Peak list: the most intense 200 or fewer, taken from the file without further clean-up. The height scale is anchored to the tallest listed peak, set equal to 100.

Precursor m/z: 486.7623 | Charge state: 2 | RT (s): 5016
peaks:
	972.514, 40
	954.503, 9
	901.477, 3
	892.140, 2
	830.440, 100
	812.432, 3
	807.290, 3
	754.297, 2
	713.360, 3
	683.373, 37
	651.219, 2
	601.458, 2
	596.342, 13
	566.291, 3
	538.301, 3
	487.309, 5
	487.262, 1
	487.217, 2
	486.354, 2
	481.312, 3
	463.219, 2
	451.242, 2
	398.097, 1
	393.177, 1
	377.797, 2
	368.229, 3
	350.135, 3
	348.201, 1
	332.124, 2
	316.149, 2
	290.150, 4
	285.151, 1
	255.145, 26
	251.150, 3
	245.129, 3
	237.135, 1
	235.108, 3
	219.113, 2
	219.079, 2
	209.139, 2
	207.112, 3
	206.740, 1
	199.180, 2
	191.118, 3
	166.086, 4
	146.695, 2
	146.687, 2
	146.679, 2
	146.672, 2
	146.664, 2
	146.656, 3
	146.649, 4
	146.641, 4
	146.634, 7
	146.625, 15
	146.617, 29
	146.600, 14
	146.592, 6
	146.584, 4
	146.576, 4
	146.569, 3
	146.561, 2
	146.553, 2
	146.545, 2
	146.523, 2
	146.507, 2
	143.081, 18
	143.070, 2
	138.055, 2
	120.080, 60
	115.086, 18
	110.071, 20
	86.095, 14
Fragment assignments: L/I immonium = 86.095; H immonium = 110.071; a2 = 115.086; F immonium = 120.080; b2 = 143.081; int AF-CO = 191.118; int FS-CO = 207.112; int AF = 219.113; int FS = 235.108; y2-H2O = 237.135; int LH = 251.150; y2 = 255.145; b3 = 290.150; int SDL = 316.149; int FSD-H2O = 332.124; int FSD = 350.135; y3 = 368.229; y8++ = 451.242; int FSDL = 463.219; y4 = 481.312; y5 = 596.342; y6 = 683.373; y7-H2O = 812.432; y7 = 830.440; y8 = 901.477; parent = 972.514
Peptide: AAFSDLLHV
Chance of being right: 0.99
Other contenders: none in contention
PTMs: none
Molecular formula: C45H69N11O13
Matched intensity: 69%
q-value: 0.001
Source protein: Histone-lysine N-methyltransferase 2C (KMT2C, Q8NEZ4)
Species: Homo sapiens
Observed mass: 971.510 Da

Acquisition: The specimen is from Homo sapiens. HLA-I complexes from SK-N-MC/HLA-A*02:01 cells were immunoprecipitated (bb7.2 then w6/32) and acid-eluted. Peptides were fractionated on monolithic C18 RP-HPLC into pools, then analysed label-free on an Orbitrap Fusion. Recorded for this sample: run type: fraction series; strain: SK-N-MC expressing HLA-A*02:01; material: cells; health: Ewing sarcoma; treatment: untreated; extract: HLA class I peptides (bb7.2 immunoprecipitation); fraction: 1. Measurement was carried out with no protease digestion. Measured on Orbitrap Fusion.